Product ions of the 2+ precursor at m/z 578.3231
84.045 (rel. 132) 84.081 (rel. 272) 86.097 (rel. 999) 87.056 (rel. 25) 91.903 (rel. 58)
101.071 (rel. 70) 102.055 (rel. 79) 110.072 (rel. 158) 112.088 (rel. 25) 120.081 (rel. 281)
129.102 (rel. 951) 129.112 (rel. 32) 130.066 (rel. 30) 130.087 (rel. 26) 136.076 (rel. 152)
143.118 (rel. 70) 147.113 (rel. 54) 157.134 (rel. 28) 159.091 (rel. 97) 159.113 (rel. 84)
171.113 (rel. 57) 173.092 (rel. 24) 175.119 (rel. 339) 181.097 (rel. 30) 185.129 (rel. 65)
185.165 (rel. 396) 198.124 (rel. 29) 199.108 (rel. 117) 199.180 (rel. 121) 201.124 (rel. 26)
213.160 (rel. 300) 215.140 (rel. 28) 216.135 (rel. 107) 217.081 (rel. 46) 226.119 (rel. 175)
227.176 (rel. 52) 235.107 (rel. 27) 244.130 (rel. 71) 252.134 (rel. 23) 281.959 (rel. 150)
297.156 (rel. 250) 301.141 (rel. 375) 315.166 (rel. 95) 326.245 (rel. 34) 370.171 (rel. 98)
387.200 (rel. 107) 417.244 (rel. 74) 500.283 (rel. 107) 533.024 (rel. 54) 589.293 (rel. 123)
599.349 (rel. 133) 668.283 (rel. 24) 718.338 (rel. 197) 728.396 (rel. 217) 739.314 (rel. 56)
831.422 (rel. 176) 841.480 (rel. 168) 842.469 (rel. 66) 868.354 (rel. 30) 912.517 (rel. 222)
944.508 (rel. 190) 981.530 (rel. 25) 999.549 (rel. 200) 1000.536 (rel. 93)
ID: (cam)-VSALEVLPDR [probable]
Modified residues: carbamidomethylation on the N-terminus | Molecular formula: C50H86N14O17 | Theoretical neutral mass: 1154.6295 Da | Share of listed intensity explained: 60% | Organism: Homo sapiens | Residues the ladder does not order: P8-D9
Peaks accounted for: 84.045 (Imm-E-H2O), 86.097 (Imm-L/I), 102.055 (Imm-E), 112.088 (Imm-R-NH3), 129.102 (a1), 129.112 (Imm-R), 157.134 (int AL-CO), 175.119 (y1), 185.129 (int AL), 185.165 (int VL-CO), 213.160 (int VL), 216.135 (a2), 226.119 (b2-H2O), 244.130 (b2), 297.156 (b3-H2O), 315.166 (b3), 370.171 (y3-NH3), 387.200 (y3), 500.283 (y4), 599.349 (y5), 728.396 (y6), 841.480 (y7), 912.517 (y8), 981.530 (b9), 999.549 (y9)

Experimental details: The sample was taken from Homo sapiens. Sample conditions: strain: HEK293T; material: cells; treatment: paclitaxel (mitotic arrest); time: mitosis; medium: DMEM with 10% fetal bovine serum; extract: anti-FLAG immunoprecipitation, in-gel digest. The sample was digested using trypsin. Spectra from Q Exactive HF, fragmentation method HCD.